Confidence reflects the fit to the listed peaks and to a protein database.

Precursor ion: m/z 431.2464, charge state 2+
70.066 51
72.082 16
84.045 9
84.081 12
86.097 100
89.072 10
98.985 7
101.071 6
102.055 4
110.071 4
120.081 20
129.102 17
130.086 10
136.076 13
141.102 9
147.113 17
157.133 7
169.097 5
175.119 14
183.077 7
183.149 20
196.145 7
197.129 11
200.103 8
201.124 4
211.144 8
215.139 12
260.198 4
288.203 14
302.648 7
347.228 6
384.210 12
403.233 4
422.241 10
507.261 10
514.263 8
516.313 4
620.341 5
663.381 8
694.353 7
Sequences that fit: {"QLLC[+57.0215]SLK": "99%"}
Formula: C37H68N10O11S; Monoisotopic mass: 860.4790 Da; Mass error: -0.8 ppm; Bonds covered: 5 of 6; Precursor neutral mass: 860.478 Da; Order taken from the database: Q1-L2
Fragment matches: y1+ 147.113, y2+ 260.198, y3+ 347.228, y4+ 507.261, y5+ 620.341, y1-H2O+ 129.102, y1-NH3+ 130.086, a1+ 101.071, prec-H2O++ 422.241, Imm-Q-NH3 84.045, Imm-K-NH3 84.081, Imm-L/I 86.097

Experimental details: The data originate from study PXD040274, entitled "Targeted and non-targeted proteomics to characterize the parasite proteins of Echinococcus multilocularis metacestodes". organism=Echinococcus multilocularis. Proteins were digested with trypsin. These are HCD spectra.